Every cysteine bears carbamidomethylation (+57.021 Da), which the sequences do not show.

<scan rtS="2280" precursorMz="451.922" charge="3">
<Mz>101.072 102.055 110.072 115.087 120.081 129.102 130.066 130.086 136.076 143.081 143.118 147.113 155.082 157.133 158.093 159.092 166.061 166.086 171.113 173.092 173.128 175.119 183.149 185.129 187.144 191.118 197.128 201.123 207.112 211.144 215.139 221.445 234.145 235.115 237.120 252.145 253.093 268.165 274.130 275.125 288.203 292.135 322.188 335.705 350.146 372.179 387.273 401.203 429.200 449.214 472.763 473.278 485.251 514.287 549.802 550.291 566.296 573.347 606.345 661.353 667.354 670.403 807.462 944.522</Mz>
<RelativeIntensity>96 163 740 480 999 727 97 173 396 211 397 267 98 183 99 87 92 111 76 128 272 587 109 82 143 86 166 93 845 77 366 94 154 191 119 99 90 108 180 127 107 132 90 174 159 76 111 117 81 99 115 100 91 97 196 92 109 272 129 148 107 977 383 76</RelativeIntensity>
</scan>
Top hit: AALGPHHPWLVR
Chance of being right: 99%
Chemical formula: C64H96N20O13; Explained intensity: 36%; From protein: Glycolipid transfer protein domain-containing protein 2 (GLTPD2, A6NH11); Protein's organism: Homo sapiens; Residues whose order the peaks leave open: G4-P5, L10-V11
Peak assignments:
110.072  Imm-H
115.087  a2
143.081  b2
158.093  y1-NH3
159.092  Imm-W
175.119  y1
268.165  LGP internal
335.705  y5^2
372.179  PHH internal
387.273  y3
429.200  GPHH internal
472.763  y7^2
549.802  y9^2
573.347  y4
606.345  y10^2
670.403  y5
807.462  y6
944.522  y7

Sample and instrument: The biological source of the sample is Homo sapiens. Conditions of this sample: material: liver tissue; method: LC-MS/MS, Q Exactive HF. The digest was prepared with trypsin. Peptides were fragmented with HCD.